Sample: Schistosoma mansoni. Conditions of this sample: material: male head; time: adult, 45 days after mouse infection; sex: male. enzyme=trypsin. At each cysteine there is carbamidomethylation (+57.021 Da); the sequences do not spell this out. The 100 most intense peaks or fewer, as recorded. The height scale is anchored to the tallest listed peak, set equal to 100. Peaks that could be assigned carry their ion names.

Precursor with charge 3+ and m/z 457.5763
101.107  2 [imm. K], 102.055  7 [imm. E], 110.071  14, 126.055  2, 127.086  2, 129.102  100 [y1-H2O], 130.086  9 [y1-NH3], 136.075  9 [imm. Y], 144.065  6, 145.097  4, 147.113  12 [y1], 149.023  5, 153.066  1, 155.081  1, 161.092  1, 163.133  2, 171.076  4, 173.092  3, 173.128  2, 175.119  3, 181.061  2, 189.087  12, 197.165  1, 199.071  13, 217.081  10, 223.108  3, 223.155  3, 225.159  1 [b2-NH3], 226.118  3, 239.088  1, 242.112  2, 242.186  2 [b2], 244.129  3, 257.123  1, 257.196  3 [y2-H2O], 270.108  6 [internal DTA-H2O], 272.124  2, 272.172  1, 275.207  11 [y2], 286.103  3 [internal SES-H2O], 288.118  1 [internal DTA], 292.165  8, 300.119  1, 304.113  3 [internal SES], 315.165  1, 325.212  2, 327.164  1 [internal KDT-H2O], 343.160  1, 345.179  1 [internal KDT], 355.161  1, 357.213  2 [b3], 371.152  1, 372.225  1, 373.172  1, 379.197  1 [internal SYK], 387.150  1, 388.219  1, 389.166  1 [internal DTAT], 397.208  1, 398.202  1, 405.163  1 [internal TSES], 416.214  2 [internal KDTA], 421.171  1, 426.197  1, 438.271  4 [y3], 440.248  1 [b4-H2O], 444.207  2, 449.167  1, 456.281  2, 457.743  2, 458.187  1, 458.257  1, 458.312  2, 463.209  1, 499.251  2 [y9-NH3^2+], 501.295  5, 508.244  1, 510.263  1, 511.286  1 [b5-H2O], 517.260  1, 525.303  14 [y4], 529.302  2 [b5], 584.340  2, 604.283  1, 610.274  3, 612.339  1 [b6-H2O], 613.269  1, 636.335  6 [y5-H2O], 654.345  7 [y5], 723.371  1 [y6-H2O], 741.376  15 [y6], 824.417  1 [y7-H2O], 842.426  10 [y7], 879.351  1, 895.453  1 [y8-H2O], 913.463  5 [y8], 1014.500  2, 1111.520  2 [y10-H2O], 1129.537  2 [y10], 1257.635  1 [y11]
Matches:
1. LKDTATSESYKK | 99%
PTMs: none
Calculated mass: 1369.7089 Da
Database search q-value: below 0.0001
Precursor neutral mass: 1369.707 Da